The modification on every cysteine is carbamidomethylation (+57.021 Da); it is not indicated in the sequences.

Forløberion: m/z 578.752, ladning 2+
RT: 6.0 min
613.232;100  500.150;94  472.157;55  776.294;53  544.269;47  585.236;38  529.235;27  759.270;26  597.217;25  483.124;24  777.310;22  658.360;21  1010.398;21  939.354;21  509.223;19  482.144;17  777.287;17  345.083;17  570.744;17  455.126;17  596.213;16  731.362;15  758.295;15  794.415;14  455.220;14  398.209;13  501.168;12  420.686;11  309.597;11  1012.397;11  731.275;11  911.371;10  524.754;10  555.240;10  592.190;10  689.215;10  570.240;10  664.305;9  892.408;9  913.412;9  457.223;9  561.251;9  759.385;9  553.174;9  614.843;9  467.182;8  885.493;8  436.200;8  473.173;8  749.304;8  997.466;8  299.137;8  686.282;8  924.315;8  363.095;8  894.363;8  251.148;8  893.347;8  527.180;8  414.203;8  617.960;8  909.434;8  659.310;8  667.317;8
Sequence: CSN[Deamidated]HIYYAK
Probability: 99%
Could also be: none found
PTMs: deamidation on N3
Theoretical neutral mass: 1155.5019 Da
Intensity explained: 57%
Precursor neutral mass: 1155.489 Da
Stretches of unproven order: C1-S2
Peak assignments: 251.15 is internal HI | 345.08 is b3-H2O+ | 363.10 is b3+ | 455.22 is y7++ | 472.16 is a4+ | 482.14 is b4-H2O+ | 483.12 is b4-NH3+ | 500.15 is b4+ | 529.24 is internal N[Deamidated]HIY | 544.27 is y4+ | 570.24 is precursor-NH3++ | 585.24 is a5+ | 596.21 is b5-NH3+ | 613.23 is b5+ | 759.27 is b6-NH3+ | 776.29 is b6+ | 794.42 is y6+ | 892.41 is y7-NH3+ | 909.43 is y7+ | 939.35 is b7+ | 1010.40 is b8+

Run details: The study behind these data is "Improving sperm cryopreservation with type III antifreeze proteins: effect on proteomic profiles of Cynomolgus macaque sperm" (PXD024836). Conditions of this sample: organism: Macaca fascicularis; material: sperm. Proteins were cut into peptides with trypsin. Spectra from timsTOF Pro.